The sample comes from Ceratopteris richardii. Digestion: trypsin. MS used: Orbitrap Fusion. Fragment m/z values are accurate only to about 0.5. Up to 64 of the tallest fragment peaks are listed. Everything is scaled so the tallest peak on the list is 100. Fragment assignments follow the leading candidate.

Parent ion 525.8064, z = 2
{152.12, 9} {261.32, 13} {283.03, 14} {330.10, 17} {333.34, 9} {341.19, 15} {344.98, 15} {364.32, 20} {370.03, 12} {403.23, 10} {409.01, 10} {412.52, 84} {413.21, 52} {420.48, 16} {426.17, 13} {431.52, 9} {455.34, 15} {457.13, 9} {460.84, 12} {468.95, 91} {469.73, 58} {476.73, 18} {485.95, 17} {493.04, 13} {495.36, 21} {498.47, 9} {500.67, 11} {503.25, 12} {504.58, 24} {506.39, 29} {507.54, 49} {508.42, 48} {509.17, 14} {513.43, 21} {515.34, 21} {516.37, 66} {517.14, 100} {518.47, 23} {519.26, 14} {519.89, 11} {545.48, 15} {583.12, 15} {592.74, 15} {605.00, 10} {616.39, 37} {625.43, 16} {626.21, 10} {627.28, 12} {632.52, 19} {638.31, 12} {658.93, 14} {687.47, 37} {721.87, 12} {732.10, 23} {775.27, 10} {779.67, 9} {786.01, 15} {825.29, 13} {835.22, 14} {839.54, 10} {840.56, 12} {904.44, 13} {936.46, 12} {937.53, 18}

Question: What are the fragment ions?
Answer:
| m/z | ion |
|---|---|
| 545.48 | y5 |
| 616.39 | y6 +A |
| 687.47 | y7 +A |
| 413.21 | y8++ +H |
| 937.53 | y9 +L |
| 364.32 | b3 +ILH |
| 506.39 | b5 +AA |
| 517.14 | precursor-H2O++ |

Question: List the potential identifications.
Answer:
1. ILHAAAEGIR | 0.99